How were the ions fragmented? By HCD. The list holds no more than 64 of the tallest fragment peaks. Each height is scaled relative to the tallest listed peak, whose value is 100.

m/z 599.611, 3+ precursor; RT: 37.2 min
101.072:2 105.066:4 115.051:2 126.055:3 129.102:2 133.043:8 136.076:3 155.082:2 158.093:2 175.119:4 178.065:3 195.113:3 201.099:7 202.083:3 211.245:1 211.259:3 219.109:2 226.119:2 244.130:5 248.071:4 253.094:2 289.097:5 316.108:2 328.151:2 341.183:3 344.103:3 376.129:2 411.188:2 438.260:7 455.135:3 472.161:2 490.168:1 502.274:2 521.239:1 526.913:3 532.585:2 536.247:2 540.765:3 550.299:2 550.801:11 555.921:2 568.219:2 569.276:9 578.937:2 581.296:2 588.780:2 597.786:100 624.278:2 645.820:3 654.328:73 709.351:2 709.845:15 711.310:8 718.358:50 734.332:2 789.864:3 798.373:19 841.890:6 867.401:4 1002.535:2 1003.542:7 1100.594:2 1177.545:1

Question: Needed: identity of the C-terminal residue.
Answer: Arginine, written R.

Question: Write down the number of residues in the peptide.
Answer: It has 18 residues.

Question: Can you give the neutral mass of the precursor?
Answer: Neutral mass: 1795.811 Da; formula: (m/z − 1.00728) × 3.

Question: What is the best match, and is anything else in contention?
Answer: {"GGSC(cam)QLGGGRGVSTC(cam)STR": "99%"}

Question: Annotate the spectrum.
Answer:
- 597.786: y12++
- 654.328: y13++
- 718.358: y14++
- 798.373: y15++
- 709.845: y14-NH3++
- 569.276: y11++
- 133.043: Imm-C(cam)
- 711.310: y6+
- 841.890: y16++
- 289.097: internal-C(cam)Q
- 244.130: internal-GVS
- 867.401: y8+
- 248.071: internal-SC(cam)
- 175.119: y1+
- 344.103: b4-H2O+
- 202.083: b3+
- 540.765: y10++
- 789.864: y15-NH3++
- 645.820: y13-NH3++
- 115.051: b2+
- 532.585: y15+++
- 101.072: Imm-Q
- 709.351: y14-H2O++
- 588.780: y12-H2O++
- 624.278: y5+
- 376.129: internal-SC(cam)Q
- 226.119: internal-GVS-H2O
- 158.093: y1-NH3+
- 472.161: b5-H2O+
- 490.168: b5+
- 1177.545: y12-NH3+